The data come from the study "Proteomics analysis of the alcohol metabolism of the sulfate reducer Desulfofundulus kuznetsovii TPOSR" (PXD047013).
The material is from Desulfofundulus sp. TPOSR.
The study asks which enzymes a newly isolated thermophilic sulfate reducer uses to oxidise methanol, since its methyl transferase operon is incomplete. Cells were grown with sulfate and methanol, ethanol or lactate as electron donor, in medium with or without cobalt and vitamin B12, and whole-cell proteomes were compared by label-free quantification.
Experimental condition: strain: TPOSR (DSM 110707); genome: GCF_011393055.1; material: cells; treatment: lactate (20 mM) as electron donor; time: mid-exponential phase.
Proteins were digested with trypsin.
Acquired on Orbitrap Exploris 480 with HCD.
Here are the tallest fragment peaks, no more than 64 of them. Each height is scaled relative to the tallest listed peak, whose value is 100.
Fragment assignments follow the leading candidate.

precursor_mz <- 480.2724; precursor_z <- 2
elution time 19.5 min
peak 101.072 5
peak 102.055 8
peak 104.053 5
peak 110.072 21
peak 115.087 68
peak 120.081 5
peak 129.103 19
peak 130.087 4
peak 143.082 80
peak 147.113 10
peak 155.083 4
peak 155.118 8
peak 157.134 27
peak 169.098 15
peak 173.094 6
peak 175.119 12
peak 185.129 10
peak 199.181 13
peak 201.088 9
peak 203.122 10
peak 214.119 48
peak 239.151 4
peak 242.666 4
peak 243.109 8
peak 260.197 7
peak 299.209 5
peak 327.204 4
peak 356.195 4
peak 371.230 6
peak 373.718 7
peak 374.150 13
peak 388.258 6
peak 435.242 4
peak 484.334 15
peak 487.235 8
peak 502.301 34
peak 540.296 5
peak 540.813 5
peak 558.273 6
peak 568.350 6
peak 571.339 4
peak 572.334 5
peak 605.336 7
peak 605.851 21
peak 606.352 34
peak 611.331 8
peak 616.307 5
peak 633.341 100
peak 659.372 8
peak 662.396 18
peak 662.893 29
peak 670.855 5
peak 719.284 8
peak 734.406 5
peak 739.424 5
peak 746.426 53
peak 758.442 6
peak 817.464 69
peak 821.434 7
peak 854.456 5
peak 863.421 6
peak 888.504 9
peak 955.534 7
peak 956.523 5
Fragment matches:
m/z 101.07: imm(Q)
m/z 104.05: imm(M)
m/z 115.09: a2
m/z 129.10: y1-H2O
m/z 130.09: y1-NH3
m/z 143.08: b2
m/z 147.11: y1
m/z 157.13: int AL-CO
m/z 185.13: int AL
m/z 214.12: b3
m/z 243.11: int NQ
m/z 260.20: y2
m/z 299.21: a4
m/z 327.20: b4
m/z 356.20: int NQL
m/z 371.23: y3-NH3
m/z 373.72: y6^2
m/z 374.15: int MNQ
m/z 388.26: y3
m/z 487.24: int LMNQ
m/z 502.30: y4
m/z 633.34: y5
m/z 746.43: y6
m/z 817.46: y7
m/z 888.50: y8
Best match: AAALMNQLK
Match probability: 0.99
Runners-up: none found
Monoisotopic mass: 958.5270 Da
Explained intensity: 63%